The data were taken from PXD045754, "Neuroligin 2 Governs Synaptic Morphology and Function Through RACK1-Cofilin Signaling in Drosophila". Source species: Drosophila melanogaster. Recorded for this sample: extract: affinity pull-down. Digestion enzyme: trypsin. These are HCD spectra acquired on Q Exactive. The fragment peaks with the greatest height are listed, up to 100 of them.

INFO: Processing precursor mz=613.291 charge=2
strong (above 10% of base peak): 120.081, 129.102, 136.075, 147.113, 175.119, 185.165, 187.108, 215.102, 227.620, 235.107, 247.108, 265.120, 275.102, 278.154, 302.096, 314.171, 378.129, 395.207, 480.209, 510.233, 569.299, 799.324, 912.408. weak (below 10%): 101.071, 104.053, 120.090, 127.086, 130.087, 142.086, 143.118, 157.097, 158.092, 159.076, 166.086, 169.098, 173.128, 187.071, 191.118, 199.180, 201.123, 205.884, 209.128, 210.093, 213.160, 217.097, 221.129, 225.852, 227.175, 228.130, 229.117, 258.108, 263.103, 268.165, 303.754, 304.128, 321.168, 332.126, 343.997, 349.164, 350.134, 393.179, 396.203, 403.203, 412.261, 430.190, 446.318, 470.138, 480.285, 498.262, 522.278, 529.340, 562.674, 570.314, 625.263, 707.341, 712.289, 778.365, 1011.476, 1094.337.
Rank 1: DVVLSSDDYGR (99%)
PTMs: none
Chemical formula: C51H80N14O21
Explained intensity: 36%
Cleavages seen: 8 of 10
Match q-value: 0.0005
Species: Drosophila melanogaster
Residues the ladder does not order: D1-V2, Y9-G10
Fragment annotation:
175.119 → y1+
395.207 → y3+
510.233 → y4+
625.263 → y5+
712.289 → y6+
799.324 → y7+
912.408 → y8+
1011.476 → y9+
215.102 → b2+
314.171 → b3+
158.092 → y1-NH3+
304.128 → y5-H2O++
187.108 → a2+
136.075 → imm Y